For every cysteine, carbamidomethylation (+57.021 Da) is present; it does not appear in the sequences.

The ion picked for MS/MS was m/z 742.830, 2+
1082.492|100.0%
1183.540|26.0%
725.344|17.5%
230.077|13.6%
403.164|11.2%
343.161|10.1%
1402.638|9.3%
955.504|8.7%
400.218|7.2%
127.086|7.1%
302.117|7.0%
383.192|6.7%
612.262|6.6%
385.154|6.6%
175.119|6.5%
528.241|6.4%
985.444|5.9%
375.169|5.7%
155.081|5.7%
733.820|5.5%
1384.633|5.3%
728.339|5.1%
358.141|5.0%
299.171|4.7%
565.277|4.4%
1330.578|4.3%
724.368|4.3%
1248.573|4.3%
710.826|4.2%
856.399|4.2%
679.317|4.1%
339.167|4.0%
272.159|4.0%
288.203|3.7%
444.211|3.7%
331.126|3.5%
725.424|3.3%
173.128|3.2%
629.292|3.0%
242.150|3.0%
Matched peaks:
  175.12 y1
  565.28 y4
  728.34 y5
  856.40 y6
  985.44 y7
  1082.49 y8
  1183.54 y9
  1330.58 y10
  155.08 b2
  302.12 b3
  403.16 b4
  339.17 b4-CH4SO
  385.15 b4-H2O
  127.09 a2
  375.17 a4
  710.83 p-CH4SO^2
  733.82 p-H2O^2
Call: GPM(+15.99)TPEQYNLM(+31.99)R
Reliability: 85%
Other candidates: none in contention
Calculated mass: 1483.6435 Da | Bonds covered: 8 of 11 | Neutral mass: 1483.645 Da | Order not shown by the fragments: G1-P2, N9-M11

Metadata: Species sampled: Nicotiana benthamiana. Sample conditions: material: leaf nuclear fractions and isolated Cajal bodies; extract: fluorescence-activated sorted nuclei and particles, crosslink reversed; method: label-free, Orbitrap Exploris 480, top20 HCD; pooled peak list. Digested with trypsin. The peak lists were processed by MaxQuant, which moves fragments of known charge to their 1+ m/z.